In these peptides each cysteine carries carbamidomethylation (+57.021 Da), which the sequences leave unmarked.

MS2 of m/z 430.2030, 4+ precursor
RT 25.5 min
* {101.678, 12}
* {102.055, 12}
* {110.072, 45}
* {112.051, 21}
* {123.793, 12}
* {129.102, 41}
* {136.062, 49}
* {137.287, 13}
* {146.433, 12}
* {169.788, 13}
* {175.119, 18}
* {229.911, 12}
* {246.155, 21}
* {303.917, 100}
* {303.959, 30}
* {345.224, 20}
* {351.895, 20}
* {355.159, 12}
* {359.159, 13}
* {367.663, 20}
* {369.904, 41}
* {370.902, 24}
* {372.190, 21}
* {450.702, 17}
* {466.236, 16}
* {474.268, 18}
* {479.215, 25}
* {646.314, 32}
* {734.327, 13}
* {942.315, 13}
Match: HPSHSTSPSGPGDEVAR - probable
Modified residues: none; Formula: C70H108N24O27; Theoretical neutral mass: 1716.7816 Da; Error: +0.8 ppm; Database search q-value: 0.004; Order not fixed by the main ion series: H1-S7, P8-G10, G12-D13
What each peak is: 102.06 = immonium E; 110.07 = immonium H; 175.12 = y1+; 246.16 = y2+; 345.22 = y3+; 367.66 = b7++; 372.19 = y7++; 450.70 = b9-H2O++; 474.27 = y4+; 479.22 = b10-H2O++; 646.31 = y6+; 734.33 = b7+

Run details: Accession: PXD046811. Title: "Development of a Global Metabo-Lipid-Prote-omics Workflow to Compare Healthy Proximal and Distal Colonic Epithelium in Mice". The sample derives from Mus musculus. Sample conditions: genotype: wild type; health: healthy. The digesting enzyme was trypsin. Fragmentation by HCD; spectra measured on Q Exactive HF-X.